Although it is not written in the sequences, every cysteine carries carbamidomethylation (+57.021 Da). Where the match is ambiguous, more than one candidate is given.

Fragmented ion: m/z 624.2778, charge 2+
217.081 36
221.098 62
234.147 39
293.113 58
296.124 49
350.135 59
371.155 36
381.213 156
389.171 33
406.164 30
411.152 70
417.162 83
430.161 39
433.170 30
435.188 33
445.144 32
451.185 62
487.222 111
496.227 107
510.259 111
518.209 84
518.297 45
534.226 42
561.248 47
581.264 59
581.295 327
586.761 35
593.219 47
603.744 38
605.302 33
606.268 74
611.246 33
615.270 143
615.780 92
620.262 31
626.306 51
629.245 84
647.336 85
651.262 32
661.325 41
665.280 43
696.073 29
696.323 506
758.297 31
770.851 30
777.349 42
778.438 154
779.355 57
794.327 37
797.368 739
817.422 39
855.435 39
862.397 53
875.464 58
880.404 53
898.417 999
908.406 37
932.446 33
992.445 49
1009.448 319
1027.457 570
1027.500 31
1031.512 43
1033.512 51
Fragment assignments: {"TD internal": 217.081, "y2+": 234.147, "YE internal": 293.113, "b3+": 350.135, "y3+": 381.213, "TDAE internal": 417.162, "b4-H2O+": 433.170, "AEFS internal": 435.188, "b4+": 451.185, "y4+": 510.259, "b5-H2O+": 534.226, "y5+": 581.295, "y10-H2O++": 586.761, "precursor-H2O++": 615.270, "y6+": 696.323, "y7-H2O+": 779.355, "y7+": 797.368, "y8-H2O+": 880.404, "y8+": 898.417, "y9-H2O+": 1009.448, "y9+": 1027.457}
Possible identities: {"GYETTDAEFSK": "firm"}
Modifications: none; Formula: C54H78N12O22; Error: +4.6 ppm; Explained intensity: 67%; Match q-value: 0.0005; Source protein: Uncharacterized protein (XAT740_LOCUS9365, A0A814BBW4); Neutral mass: 1246.541 Da

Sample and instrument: Taxon: Adineta vaga. Sample details: material: whole animal soluble protein extract. The enzyme used for digestion was trypsin. The mass spectrometer was timsTOF Pro.